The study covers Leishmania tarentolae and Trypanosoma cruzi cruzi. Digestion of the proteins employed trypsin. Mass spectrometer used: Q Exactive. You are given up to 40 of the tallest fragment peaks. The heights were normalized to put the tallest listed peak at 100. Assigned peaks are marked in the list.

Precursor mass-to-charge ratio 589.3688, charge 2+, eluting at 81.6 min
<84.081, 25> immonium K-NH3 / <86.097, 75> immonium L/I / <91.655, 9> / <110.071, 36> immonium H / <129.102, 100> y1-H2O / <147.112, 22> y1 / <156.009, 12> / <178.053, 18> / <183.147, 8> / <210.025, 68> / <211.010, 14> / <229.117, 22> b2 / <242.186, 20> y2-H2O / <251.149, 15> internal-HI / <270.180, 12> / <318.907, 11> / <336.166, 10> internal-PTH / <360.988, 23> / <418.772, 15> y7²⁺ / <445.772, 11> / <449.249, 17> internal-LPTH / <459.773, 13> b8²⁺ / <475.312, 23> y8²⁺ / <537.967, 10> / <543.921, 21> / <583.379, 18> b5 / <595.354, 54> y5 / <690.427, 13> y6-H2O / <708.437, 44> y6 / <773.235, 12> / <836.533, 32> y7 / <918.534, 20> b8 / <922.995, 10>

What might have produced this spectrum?
LDIKLPTHIK
ID confidence: 0.99

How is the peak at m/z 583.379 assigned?
That's b5 at m/z 583.379, in other words the first 5 residues (LDIKL), charge 1+.